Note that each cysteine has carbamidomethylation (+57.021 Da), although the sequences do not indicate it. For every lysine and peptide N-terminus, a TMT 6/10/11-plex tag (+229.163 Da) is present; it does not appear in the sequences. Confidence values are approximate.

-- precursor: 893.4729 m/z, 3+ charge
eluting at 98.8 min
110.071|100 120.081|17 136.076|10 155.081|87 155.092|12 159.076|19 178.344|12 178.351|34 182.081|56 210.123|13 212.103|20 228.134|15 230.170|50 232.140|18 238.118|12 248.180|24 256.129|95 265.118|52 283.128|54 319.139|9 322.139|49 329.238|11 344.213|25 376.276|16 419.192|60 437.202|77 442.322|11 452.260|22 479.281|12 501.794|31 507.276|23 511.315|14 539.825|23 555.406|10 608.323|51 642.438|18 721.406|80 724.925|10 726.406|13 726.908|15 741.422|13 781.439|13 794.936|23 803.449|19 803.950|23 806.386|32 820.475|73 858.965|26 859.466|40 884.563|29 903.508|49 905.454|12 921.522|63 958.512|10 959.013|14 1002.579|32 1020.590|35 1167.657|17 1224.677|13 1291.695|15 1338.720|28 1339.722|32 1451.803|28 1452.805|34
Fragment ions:
- 110.071: H immonium
- 120.081: F immonium
- 136.076: Y immonium
- 155.081: int PG
- 159.076: int GT
- 182.081: y1
- 228.134: int NL
- 230.170: whole tag
- 238.118: int PGT-H2O
- 256.129: int PGT
- 265.118: y2-H2O
- 283.128: y2
- 319.139: int FGN
- 322.139: y3-H2O
- 344.213: b1
- 419.192: y4-H2O
- 437.202: y4
- 479.281: a2
- 507.276: b2
- 608.323: b3
- 721.406: b4
- 794.936: b12^2+
- 803.449: b5-NH3
- 820.475: b5
- 858.965: b13^2+
- 859.466: b13^2+ M+1
- 903.508: b6-H2O
- 921.522: b6
- 958.512: b15^2+
- 959.013: b15^2+ M+1
- 1002.579: b7-H2O
- 1020.590: b7
- 1167.657: b8
- 1224.677: b9
- 1338.720: b10
- 1339.722: b10 M+1
- 1451.803: b11
- 1452.805: b11 M+1
Likeliest peptide: NYTLVTVFGNLHQAQLGGVPGTY
Certainty: 99%
Alternatives: none
Mods: only the fixed ones; Calculated monoisotopic mass: 2677.4067 Da; Precursor mass error: -3.7 ppm; Matched intensity: 76%; Bond coverage: 17 of 22; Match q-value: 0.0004; Observed mass: 2677.397 Da; Termini: one end was not made by the enzyme

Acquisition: The study's record names Homo sapiens and Mus musculus. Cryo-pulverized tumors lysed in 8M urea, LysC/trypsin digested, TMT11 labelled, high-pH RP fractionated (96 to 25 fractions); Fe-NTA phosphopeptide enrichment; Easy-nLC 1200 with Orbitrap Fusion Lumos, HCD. The digesting enzyme was trypsin. Fragmentation = HCD.